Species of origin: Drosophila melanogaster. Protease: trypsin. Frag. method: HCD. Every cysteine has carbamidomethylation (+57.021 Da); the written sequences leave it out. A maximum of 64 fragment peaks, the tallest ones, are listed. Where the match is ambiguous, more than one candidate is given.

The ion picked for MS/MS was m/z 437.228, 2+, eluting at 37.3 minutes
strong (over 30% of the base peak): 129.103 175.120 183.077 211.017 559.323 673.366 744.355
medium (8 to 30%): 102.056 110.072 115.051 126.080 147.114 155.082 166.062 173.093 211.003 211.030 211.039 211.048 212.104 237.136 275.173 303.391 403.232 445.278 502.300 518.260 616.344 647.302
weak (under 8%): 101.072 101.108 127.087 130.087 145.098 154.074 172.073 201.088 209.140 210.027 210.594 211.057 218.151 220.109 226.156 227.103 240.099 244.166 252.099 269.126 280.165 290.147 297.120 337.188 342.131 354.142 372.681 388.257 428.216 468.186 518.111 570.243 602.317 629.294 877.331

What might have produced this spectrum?
EAGGGGGLGAK
Confidence: 0.99

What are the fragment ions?
* 147.114 = y1
* 218.151 = y2
* 275.173 = y3
* 388.257 = y4
* 445.278 = y5
* 502.300 = y6
* 559.323 = y7
* 280.165 = y7^2
* 616.344 = y8
* 673.366 = y9
* 337.188 = y9^2
* 201.088 = b2
* 129.103 = y1-H2O
* 130.087 = y1-NH3
* 183.077 = b2-H2O
* 240.099 = b3-H2O
* 297.120 = b4-H2O
* 354.142 = b5-H2O
* 468.186 = b7-H2O
* 102.056 = a1
* 173.093 = a2
* 172.073 = GGG internal
* 101.108 = imm K

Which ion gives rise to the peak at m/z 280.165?
m/z 280.165 is assigned as y7^2, that is, the last 7 residues (GGGLGAK), charge 2+.

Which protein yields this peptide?
Ubiquinone biosynthesis protein COQ9, mitochondrial (Coq9, Q8MKN0), residues 80 to 90.